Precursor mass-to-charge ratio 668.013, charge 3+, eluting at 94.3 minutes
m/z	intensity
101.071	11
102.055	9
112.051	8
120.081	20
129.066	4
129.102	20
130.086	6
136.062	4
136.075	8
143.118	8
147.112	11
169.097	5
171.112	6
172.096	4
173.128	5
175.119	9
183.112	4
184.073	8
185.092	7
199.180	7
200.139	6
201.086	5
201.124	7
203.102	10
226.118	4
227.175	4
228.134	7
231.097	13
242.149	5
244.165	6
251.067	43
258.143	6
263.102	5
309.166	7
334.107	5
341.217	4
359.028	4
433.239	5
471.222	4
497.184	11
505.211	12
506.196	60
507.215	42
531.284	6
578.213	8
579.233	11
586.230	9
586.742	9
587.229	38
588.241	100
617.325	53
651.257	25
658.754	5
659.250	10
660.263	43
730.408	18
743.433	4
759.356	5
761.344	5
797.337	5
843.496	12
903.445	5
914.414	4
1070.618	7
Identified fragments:
ion	m/z
y1	147.11
y4	433.24
y6	617.33
y6(2+)	309.17
y7	730.41
y8	843.50
y11	1070.62
b2	231.10
y1-18	129.10
y1-17	130.09
y2-17	258.14
b9-18	914.41
a2	203.10
imm. Q	101.07
imm. E	102.06
Ranking:
* TEEAEATTVGGILLPSSAQK (0.90)
Modified residues: none
Matched intensity: 23%
Backbone bonds with an ion: 7 of 19
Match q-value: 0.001
Protein: 20 kDa chaperonin, chloroplastic (D9Q98_007486, A0A9D4TLB1)
Protein positions: 51-70
Taxon: Chlorella vulgaris
Observed mass: 2001.017 Da

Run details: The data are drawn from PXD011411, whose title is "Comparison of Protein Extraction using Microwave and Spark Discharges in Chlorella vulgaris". Species of origin: Chlorella vulgaris. Conditions of this sample: material: whole cells; treatment: spark discharge; extract: pellet; time: directly processed. The protease used was trypsin. MS2 spectra: HCD, acquired on Q Exactive.